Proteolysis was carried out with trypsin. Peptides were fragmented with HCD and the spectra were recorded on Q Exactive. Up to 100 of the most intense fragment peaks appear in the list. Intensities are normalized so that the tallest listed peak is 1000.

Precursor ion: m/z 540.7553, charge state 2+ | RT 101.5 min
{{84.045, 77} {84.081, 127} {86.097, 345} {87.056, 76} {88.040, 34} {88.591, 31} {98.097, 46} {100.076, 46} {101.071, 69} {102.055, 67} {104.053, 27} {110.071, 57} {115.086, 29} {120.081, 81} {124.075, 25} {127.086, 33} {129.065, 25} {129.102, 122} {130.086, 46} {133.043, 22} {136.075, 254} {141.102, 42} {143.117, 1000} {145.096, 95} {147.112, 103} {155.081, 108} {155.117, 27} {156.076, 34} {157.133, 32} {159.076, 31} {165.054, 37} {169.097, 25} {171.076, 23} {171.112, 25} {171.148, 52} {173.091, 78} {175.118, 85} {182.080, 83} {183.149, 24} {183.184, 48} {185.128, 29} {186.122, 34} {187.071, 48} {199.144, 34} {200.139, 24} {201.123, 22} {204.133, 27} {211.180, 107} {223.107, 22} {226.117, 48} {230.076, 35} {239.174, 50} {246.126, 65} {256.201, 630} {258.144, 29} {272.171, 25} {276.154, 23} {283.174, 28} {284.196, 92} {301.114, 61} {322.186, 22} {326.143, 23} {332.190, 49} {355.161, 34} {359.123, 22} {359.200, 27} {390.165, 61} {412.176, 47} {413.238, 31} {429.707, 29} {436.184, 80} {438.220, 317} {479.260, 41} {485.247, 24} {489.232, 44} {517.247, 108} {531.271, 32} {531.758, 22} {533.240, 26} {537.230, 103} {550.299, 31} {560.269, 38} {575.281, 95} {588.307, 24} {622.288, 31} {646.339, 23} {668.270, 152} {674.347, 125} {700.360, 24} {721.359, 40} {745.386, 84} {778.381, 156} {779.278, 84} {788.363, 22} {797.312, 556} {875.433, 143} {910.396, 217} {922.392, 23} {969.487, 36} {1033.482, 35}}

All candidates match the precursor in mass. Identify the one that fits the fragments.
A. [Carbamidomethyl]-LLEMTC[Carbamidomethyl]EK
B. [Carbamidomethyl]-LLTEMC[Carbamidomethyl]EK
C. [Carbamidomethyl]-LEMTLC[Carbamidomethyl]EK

Answer: A
The counts of b and y ions that match are 10 for A, 7 for B and 5 for C.

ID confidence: good
Annotation: 84.045: immonium E-H2O | 84.081: immonium K-NH3 | 86.097: immonium L/I | 102.055: immonium E | 104.053: immonium M | 129.102: y1-H2O | 130.086: y1-NH3 | 133.043: immonium C(cam) | 143.117: a1 | 147.112: y1 | 171.112: b1 | 256.201: a2 | 258.144: y2-H2O | 276.154: y2 | 284.196: b2 | 413.238: b3 | 436.184: y3 | 537.230: y4 | 668.270: y5 | 797.312: y6 | 910.396: y7